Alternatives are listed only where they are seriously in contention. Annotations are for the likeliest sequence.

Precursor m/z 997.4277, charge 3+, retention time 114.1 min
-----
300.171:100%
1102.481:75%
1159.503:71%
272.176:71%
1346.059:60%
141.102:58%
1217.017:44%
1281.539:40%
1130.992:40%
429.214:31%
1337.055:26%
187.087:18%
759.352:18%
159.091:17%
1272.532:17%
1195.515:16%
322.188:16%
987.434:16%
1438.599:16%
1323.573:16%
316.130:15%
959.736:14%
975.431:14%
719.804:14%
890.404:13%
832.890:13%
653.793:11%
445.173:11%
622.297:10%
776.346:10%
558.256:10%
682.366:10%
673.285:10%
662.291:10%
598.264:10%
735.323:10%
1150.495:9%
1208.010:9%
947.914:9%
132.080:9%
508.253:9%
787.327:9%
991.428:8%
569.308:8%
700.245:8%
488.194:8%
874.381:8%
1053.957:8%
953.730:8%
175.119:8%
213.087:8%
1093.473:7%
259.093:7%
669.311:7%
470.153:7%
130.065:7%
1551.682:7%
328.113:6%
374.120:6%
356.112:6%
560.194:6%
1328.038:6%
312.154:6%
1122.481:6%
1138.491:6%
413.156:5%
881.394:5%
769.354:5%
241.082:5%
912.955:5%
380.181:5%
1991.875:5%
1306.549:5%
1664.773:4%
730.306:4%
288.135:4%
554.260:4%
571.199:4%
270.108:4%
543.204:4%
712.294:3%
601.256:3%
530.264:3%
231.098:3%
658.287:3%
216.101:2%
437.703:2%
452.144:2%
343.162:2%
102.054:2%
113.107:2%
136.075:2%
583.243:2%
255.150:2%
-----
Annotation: 175.119 -> y1; 322.188 -> y2; 508.253 -> y4; 622.297 -> y5; 759.352 -> y6; 380.181 -> y6++; 874.381 -> y7; 975.431 -> y8; 1138.491 -> y9; 1195.515 -> y10; 598.264 -> y10++; 1323.573 -> y11; 662.291 -> y11++; 1438.599 -> y12; 719.804 -> y12++; 1551.682 -> y13; 776.346 -> y13++; 1664.773 -> y14; 832.890 -> y14++; 890.404 -> y15++; 947.914 -> y16++; 1991.875 -> y17; 1053.957 -> y18++; 1102.481 -> y19++; 1130.992 -> y20++; 1159.503 -> y21++; 1217.017 -> y22++; 1281.539 -> y23++; 1346.059 -> y24++; 959.736 -> y25+++; 300.171 -> b2; 429.214 -> b3; 558.256 -> b4; 673.285 -> b5; 730.306 -> b6; 787.327 -> b7; 1306.549 -> y11-NH3; 881.394 -> y15-H2O++; 987.434 -> y17-H2O++; 1093.473 -> y19-H2O++; 1122.481 -> y20-NH3++; 1150.495 -> y21-H2O++; 1208.010 -> y22-H2O++; 1272.532 -> y23-H2O++; 1337.055 -> y24-H2O++; 712.294 -> b6-H2O; 272.176 -> a2; 530.264 -> a4; 991.428 -> precursor-H2O+++; 213.087 -> int. PD; 231.098 -> int. EE-CO; 241.082 -> int. EE-H2O; 259.093 -> int. EE; 270.108 -> int. GPD; 288.135 -> int. WE-CO; 316.130 -> int. WE; 328.113 -> int. DPD; 356.112 -> int. EED-H2O; 374.120 -> int. EED; 445.173 -> int. WEE; 669.311 -> int. PDDLLD; 102.054 -> E immonium; 136.075 -> Y immonium; 159.091 -> W immonium
ID: LWEEDGGPDPDDLLDQGYTDHNGEFR
Estimated probability: 99%
Formula: C129H180N34O49 | Intensity explained: 82% | Bonds covered: 24 of 25 | Protein match: Transthyretin-like family protein (HPBE_LOCUS14156, A0A183FZH2) | Species: Heligmosomoides polygyrus | Observed mass: 2989.261 Da | Stretches of unproven order: G23-E24

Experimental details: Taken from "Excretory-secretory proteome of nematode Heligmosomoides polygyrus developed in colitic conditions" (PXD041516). Sample origin: Heligmosomoides polygyrus bakeri. Digestion was done with trypsin. Instrument of acquisition: LTQ Orbitrap Elite.